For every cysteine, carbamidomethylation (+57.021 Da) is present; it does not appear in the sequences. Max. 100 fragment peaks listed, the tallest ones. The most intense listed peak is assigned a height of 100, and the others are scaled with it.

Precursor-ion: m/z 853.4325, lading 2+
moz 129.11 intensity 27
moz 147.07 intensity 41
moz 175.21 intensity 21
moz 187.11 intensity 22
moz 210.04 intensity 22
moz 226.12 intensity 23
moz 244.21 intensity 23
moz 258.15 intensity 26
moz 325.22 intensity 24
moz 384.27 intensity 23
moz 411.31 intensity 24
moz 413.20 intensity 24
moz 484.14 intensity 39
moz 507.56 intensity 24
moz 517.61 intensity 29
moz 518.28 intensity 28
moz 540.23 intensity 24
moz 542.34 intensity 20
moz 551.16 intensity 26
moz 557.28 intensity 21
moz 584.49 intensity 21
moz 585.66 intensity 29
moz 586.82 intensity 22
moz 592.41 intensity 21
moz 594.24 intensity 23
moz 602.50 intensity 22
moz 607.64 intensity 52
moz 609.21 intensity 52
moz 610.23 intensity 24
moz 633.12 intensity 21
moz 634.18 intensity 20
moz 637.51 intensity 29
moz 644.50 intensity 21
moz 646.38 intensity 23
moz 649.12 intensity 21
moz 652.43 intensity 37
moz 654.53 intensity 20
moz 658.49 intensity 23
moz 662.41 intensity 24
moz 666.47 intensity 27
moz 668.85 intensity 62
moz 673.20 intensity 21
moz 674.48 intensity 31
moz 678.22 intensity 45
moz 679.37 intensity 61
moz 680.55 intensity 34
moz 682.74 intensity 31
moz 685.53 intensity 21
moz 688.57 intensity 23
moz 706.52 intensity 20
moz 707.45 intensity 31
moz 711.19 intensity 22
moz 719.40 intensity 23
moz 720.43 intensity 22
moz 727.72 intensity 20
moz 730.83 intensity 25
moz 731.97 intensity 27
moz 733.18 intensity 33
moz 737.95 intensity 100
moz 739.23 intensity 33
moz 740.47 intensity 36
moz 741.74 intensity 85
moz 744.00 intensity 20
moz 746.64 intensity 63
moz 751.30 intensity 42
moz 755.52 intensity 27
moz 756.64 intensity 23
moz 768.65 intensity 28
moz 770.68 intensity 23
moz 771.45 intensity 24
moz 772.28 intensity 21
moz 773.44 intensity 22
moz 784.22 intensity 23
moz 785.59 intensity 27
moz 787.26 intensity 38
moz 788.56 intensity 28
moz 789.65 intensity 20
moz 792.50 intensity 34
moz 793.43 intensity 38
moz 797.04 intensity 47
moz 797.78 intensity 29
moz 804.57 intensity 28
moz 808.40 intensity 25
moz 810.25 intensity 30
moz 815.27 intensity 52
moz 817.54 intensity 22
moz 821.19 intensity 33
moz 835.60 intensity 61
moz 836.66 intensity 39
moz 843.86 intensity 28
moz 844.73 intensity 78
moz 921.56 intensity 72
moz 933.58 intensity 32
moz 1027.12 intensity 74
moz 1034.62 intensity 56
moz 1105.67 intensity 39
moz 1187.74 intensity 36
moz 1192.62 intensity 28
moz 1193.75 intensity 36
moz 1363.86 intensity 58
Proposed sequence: LTQGNSAIELSCERK
Estimated probability: 0.99
Calculated monoisotopic mass: 1704.8465 Da
Cleavages seen: 11 of 14
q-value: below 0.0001
From protein: IMC sub-compartment protein ISP2 (ISP2, A0A125YYN0)
Neutral mass: 1704.850 Da
Residues the ladder does not order: G4-N5, C12-R14
Identified fragments: 129.11 y1-H2O, 147.07 y1, 325.22 b3-H2O, 592.41 y4, 662.41 y5-NH3, 679.37 y5, 680.55 y5 M+1, 682.74 y12^2, 746.64 y13^2, 785.59 b8, 792.50 y6, 797.04 y14^2, 844.73 parent-H2O^2, 921.56 y7, 1034.62 y8, 1105.67 y9, 1192.62 y10, 1363.86 y12

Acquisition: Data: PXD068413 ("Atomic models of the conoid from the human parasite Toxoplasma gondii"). The sample material stems from Toxoplasma gondii. For digestion, trypsin was used. The peptides were measured on Orbitrap Eclipse. Fragment m/z values are accurate only to about 0.5.